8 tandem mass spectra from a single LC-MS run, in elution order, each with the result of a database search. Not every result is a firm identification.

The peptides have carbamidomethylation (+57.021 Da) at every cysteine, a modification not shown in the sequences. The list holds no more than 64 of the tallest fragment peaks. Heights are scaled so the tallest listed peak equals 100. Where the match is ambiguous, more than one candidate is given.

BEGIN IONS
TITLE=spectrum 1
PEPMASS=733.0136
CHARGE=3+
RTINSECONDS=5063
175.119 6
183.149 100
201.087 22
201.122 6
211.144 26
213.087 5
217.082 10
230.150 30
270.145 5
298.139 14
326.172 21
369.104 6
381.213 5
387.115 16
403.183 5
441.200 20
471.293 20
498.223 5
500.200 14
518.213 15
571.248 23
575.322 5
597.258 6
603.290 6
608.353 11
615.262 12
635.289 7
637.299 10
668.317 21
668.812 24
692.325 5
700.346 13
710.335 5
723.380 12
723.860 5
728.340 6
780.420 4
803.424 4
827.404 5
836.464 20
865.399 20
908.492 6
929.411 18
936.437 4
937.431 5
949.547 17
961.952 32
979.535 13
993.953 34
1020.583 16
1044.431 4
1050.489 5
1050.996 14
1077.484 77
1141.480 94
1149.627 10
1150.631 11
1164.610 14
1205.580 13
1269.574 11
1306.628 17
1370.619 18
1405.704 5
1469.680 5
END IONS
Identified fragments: y1 at 175.119, y5 at 637.299, y7 at 929.411, y8 at 1044.431, y9 at 1141.480, y9++ at 571.248, y10 at 1269.574, y10++ at 635.289, y11 at 1370.619, y12 at 1469.680, y16++ at 936.437, y17++ at 993.953, y18++ at 1050.489, b2 at 211.144, b3 at 326.172, b4 at 441.200, b6 at 615.262, b7 at 728.340, b8 at 827.404, y7-CH4SO at 865.399, y9-CH4SO at 1077.484, y10-CH4SO at 1205.580, y10-CH4SO++ at 603.290, y11-CH4SO at 1306.628, y17-CH4SO++ at 961.952, b6-H2O at 597.258, b7-H2O at 710.335, a2 at 183.149, a7 at 700.346, int SL at 201.122, int PD at 213.087, int TK at 230.150, int DSSL at 403.183
First choice: PIDDSSLVTKPDYEM(ox)SVER (firm, 99%)
PTMs: oxidation on M15; Molecular formula: C93H149N23O36S; Mass error: -3.0 ppm; Protein match: peptide-methionine (R)-S-oxide reductase (Bd1365, Q6MN95); Position in protein: 93-111; Taxon: Bdellovibrio bacteriovorus

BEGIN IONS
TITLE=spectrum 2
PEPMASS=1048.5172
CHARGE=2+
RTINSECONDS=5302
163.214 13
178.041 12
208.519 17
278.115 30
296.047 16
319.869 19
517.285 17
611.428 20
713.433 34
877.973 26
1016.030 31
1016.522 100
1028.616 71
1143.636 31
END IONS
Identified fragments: y6 at 713.433, y9 at 1028.616, y10 at 1143.636, b2 at 278.115
First choice: NYIGM(ox)GYHDTITPTVIQR isolated at M+1 (tentative, 60%)

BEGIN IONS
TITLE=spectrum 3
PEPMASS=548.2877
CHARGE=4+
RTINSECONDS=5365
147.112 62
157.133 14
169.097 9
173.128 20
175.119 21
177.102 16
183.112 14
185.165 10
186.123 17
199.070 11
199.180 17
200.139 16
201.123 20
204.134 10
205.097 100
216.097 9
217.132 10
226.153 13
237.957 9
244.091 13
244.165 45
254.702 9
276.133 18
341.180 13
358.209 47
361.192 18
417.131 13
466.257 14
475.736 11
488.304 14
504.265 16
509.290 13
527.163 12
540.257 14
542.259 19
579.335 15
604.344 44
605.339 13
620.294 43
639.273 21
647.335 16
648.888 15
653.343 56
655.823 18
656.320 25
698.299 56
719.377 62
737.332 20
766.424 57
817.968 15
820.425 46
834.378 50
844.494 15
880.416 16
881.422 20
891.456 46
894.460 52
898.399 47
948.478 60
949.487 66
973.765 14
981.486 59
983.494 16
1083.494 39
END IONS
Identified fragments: y1 at 147.112, y9 at 1083.494, y11++ at 620.294, b2 at 201.123, b5 at 540.257, b6 at 653.343, b7 at 766.424, b2-H2O at 183.112, a2 at 173.128, a3 at 244.165
First choice: LSAHMLLLAGVGKNEEESYK isolated at M+1 (good, 90%)
PTMs: none; Molecular formula: C96H157N25O31S; Protein match: thymidine phosphorylase (B9G79_00445, A0A1Z3N3V4); Position in protein: 286-305; Taxon: Bdellovibrio bacteriovorus

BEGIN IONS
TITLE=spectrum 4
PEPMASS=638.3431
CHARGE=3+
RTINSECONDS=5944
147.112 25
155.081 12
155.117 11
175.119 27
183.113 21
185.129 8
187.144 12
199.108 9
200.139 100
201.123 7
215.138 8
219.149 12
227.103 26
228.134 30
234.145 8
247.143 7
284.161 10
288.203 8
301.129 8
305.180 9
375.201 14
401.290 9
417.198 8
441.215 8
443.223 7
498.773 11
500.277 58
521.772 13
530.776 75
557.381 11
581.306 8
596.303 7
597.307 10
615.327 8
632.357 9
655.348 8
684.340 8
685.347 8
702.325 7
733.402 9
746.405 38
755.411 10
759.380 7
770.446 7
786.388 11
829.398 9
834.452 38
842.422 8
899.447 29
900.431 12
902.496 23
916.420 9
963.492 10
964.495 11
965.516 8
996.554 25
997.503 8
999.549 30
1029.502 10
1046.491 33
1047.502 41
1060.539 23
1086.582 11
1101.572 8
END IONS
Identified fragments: y1 at 147.112, y2 at 234.145, y3 at 305.180, y6 at 632.357, y7 at 746.405, y9 at 902.496, y10 at 999.549, y10++ at 500.277, y11 at 1086.582, b5 at 443.223, b9 at 755.411, y6-NH3 at 615.327, b2-H2O at 155.081, b7-H2O at 581.306, int GVA at 228.134, int PGVNLD at 596.303, int PGVNLD isotope at 597.307
First choice: ATGNVGVGVASPGVNLDVASK isolated at M+1 (firm, 99%)
PTMs: none; Molecular formula: C81H138N24O29; Protein match: Cell wall surface anchor family protein (Bd2439, Q6MKF5); Position in protein: 602-622; Taxon: Bdellovibrio bacteriovorus

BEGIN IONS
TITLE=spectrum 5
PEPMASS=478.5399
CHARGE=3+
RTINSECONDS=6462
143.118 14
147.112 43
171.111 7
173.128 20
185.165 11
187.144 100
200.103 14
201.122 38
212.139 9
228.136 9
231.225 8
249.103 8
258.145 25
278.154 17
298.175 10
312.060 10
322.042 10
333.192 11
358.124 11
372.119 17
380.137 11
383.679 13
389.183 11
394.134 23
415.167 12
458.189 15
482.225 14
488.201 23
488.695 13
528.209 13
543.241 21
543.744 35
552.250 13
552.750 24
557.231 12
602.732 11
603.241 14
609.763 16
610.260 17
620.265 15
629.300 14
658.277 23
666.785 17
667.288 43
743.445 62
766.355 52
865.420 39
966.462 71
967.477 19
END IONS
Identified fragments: y1 at 147.112, y2 at 278.154, y10++ at 552.250, y11++ at 609.763, y12++ at 666.785, b6 at 620.265, y3-NH3 at 389.183, y10-H2O++ at 543.241, y10-NH3++ at 543.744, y12-NH3++ at 658.277, b6-NH3 at 603.241, y11++ isotope at 610.260
First choice: TNDFAAEVAAQMK, carrying a calcium ion in place of two protons (+37.947 Da) at an undetermined site (good, 90%)
Protein match: Elongation factor Ts (tsf, P61331); Position in protein: 294-306; Taxon: Bdellovibrio bacteriovorus

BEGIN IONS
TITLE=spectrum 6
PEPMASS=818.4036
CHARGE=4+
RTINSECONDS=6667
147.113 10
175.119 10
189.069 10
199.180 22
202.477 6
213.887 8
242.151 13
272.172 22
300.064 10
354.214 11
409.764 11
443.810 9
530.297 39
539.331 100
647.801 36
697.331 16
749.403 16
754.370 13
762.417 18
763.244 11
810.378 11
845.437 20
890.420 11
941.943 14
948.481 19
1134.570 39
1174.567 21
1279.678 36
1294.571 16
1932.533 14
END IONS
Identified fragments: y1 at 147.113, y5 at 530.297, y8 at 845.437, y11 at 1174.567, b12 at 1294.571, b12++ at 647.801, b13++ at 697.331, b18++ at 941.943, int GIA at 242.151
First choice: KGIAHGDEEEIDVISSSDLVEEASEVPQGTK isolated at M+2 (tentative, 60%)

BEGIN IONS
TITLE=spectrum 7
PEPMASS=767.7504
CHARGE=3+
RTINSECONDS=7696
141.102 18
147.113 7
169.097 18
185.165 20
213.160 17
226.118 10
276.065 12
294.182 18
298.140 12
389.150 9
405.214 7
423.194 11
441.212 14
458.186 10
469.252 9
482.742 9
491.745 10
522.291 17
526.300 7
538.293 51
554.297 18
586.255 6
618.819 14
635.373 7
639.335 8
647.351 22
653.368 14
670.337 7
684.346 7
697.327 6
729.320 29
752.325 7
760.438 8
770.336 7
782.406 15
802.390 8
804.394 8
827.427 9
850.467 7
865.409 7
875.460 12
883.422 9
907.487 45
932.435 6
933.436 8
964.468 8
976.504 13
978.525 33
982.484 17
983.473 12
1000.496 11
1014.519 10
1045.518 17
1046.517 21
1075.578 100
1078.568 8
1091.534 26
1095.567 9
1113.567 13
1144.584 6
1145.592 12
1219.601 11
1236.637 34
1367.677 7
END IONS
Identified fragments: y1 at 147.113, y2 at 294.182, y4 at 522.291, y5 at 635.373, y8 at 850.467, y9 at 907.487, y10 at 978.525, y11 at 1075.578, y11++ at 538.293, b2 at 213.160, b6 at 670.337, b9 at 1000.496, b10 at 1113.567, y3-H2O at 405.214, b9-H2O at 982.484, b9-NH3 at 983.473, b10-H2O at 1095.567, a2 at 185.165, int PA-CO at 141.102, int PA at 169.097, int PAG at 226.118, int PAGGSA at 441.212, int VNEN(deam) at 458.186
First choice: LVNEN(deam)VQTTLIPAGGSAIVEFK (tentative, 50%); LVN(deam)ENVQTTLIPAGGSAIVEFK (tentative, 45%)
The fragments leave the site open.
Protein match: Copper-containing nitrite reductase (B9G79_06270, A0A1Z3N6X4); Position in protein: 271-292; Taxon: Bdellovibrio bacteriovorus

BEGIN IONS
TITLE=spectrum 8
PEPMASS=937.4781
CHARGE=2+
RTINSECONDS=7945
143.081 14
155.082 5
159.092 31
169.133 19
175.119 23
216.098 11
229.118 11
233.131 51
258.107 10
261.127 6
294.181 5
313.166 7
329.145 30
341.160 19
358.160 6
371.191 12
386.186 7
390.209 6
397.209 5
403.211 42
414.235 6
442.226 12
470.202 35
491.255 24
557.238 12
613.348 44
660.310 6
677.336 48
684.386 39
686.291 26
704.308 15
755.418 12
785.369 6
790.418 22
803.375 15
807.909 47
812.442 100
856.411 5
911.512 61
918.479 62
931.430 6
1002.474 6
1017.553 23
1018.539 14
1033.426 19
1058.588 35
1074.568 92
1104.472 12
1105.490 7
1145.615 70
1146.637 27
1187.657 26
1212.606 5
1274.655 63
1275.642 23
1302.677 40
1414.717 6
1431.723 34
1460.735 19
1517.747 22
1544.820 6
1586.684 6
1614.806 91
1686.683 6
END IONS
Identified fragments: y1 at 175.119, y3 at 390.209, y4 at 491.255, y5 at 677.336, y6 at 790.418, y7 at 918.479, y8 at 1017.553, y9 at 1074.568, y10 at 1187.657, y11 at 1302.677, y12 at 1431.723, y13 at 1544.820, b2 at 143.081, b4 at 329.145, b5 at 442.226, b7 at 686.291, b9 at 856.411, y5-NH3 at 660.310, a5 at 414.235, int AAD at 258.107, int DLE at 358.160, int AADL at 371.191, imm W at 159.092
First choice: AAADLEDLGVQIWTNTR isolated at M+1 (firm, 99%)
PTMs: none; Molecular formula: C81H129N23O28; Protein match: NADH:ubiquinone reductase (non-electrogenic) (B9G79_16655, A0A1Z3NC79); Position in protein: 217-233; Taxon: Bdellovibrio bacteriovorus

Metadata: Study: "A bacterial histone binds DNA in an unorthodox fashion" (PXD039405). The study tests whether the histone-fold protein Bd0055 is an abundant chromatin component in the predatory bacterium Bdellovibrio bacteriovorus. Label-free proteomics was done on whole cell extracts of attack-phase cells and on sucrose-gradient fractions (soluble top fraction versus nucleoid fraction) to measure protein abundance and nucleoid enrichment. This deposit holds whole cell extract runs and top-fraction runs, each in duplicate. The sample: organism: Bdellovibrio bacteriovorus; material: cells; extract: whole cell extract; method: Q Exactive, HCD, 120 min gradient. Protease: trypsin. The fragments were produced by HCD.